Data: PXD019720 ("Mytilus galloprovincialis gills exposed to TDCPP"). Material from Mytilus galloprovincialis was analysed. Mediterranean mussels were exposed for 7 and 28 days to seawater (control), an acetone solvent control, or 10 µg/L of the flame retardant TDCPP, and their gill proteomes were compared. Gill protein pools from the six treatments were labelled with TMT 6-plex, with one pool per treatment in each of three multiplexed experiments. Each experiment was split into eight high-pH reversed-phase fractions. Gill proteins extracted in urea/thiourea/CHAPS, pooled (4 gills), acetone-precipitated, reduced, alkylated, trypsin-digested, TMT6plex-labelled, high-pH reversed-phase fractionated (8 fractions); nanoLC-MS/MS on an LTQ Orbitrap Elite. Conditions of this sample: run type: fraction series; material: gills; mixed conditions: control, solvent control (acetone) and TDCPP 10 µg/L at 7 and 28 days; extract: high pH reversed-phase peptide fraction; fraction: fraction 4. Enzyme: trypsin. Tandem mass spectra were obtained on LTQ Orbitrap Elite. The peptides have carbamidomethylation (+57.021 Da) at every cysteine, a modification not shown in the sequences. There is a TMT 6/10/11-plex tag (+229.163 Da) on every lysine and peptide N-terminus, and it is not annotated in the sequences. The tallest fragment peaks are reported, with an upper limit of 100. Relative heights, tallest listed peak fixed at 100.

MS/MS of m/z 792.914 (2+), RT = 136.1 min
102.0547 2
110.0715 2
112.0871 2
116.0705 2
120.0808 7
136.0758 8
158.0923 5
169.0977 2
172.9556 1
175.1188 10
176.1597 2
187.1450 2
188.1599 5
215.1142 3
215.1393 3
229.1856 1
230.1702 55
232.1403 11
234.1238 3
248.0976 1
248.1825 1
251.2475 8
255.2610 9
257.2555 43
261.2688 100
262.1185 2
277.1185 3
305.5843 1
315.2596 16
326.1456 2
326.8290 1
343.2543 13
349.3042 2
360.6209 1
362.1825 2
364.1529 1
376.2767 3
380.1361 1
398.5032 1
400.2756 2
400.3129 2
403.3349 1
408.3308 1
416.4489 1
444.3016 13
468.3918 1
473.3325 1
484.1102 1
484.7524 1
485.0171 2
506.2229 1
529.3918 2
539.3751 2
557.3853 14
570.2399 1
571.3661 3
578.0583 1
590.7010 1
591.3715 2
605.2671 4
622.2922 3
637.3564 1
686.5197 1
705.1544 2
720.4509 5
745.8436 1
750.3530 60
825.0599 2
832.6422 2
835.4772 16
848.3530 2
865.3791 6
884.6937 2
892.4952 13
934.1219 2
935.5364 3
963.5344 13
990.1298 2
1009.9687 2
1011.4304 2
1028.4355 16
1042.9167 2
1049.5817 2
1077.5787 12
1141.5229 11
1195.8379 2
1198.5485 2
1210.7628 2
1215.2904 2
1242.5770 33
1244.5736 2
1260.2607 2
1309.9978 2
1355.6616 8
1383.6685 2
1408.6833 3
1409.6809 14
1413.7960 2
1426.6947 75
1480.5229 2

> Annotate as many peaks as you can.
{"immonium E": 102.05, "immonium R-NH3": 112.09, "immonium F": 120.08, "immonium Y": 136.08, "y(1)-NH3": 158.09, "y(1)": 175.12, "internal TL-CO": 187.15, "y(2)-NH3": 215.11, "internal TL": 215.14, "whole tag": 230.17, "y(2)": 232.14, "internal NF-CO": 234.12, "internal NF": 262.12, "internal FE": 277.12, "a(1)": 315.26, "b(1)": 343.25, "b(2)": 444.30, "a(3)": 529.39, "b(3)-H2O": 539.38, "b(3)": 557.39, "y(5)-NH3": 605.27, "y(5)": 622.29, "b(4)": 720.45, "y(7)": 750.35, "b(5)": 835.48, "y(8)-NH3": 848.35, "y(8)": 865.38, "b(6)": 892.50, "a(7)": 935.54, "b(7)": 963.53, "y(9)": 1028.44, "a(8)": 1049.58, "b(8)": 1077.58, "y(10)": 1141.52, "y(11)": 1242.58}

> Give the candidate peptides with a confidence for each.
ITLYDGANFEGR
Posterior probability: 99%

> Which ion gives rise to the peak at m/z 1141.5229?
The ion at m/z 1141.5229 is y(10), corresponding to the last 10 residues (LYDGANFEGR), charge 1+.

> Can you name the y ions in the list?
y1, y2, y5, y7, y8, y9, y10 and y11.